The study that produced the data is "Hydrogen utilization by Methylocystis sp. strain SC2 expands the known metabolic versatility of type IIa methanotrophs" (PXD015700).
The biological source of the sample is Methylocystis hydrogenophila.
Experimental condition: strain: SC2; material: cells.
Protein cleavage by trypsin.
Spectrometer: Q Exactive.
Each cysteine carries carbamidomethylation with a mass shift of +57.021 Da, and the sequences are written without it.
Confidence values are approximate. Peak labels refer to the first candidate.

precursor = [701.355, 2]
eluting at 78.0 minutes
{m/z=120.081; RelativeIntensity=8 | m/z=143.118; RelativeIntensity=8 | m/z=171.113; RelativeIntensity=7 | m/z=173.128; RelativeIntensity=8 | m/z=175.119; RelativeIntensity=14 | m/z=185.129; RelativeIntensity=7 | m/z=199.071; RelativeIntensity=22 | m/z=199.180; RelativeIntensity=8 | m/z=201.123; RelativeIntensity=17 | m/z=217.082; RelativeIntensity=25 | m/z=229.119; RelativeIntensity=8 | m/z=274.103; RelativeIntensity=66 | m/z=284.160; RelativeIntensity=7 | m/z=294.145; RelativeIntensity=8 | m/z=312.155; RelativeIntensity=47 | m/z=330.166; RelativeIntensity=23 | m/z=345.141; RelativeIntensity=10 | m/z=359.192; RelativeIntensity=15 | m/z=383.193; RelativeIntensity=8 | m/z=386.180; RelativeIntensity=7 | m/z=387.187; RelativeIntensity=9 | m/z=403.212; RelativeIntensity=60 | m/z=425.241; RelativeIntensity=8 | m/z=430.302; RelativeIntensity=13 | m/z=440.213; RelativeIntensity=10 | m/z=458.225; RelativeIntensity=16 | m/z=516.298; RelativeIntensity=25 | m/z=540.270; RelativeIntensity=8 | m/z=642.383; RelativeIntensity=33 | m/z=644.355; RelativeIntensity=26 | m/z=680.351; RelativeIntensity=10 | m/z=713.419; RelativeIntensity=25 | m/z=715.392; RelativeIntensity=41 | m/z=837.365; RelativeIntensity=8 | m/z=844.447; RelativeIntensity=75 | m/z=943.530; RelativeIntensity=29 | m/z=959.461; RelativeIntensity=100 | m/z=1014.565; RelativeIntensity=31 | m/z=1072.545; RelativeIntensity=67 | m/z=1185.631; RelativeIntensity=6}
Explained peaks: {"173.128": "SI-CO internal", "175.119": "y1", "199.071": "b2-H2O", "201.123": "SI internal", "217.082": "b2", "229.119": "LD internal", "312.155": "b3-H2O", "330.166": "b3", "403.212": "y3", "425.241": "b4-H2O", "516.298": "y4", "540.270": "b5-H2O", "644.355": "y5", "715.392": "y6", "959.461": "y8", "1072.545": "y9", "1185.631": "y10"}
Shortlist: {"ESILDEAQLPMR": "very strong"}
Modified residues: none
Formula: C59H100N16O21S
Calculated mass: 1400.6970 Da
Cleavages seen: 8 of 11
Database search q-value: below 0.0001
Protein match: Serine--tRNA ligase (serS, A0ABX6ECW6)
Residues: 287-298
Order not fixed by the main ion series: E1-S2, D5-E6, P10-M11
Apparently also in the isolation window: TGDIAVMAPDGLIK (2+, m/z 700.88): b3 274.103, b4 387.187, y4 430.302, b5 458.225, y6 642.383, y7 713.419, y9 943.530, y10 1014.565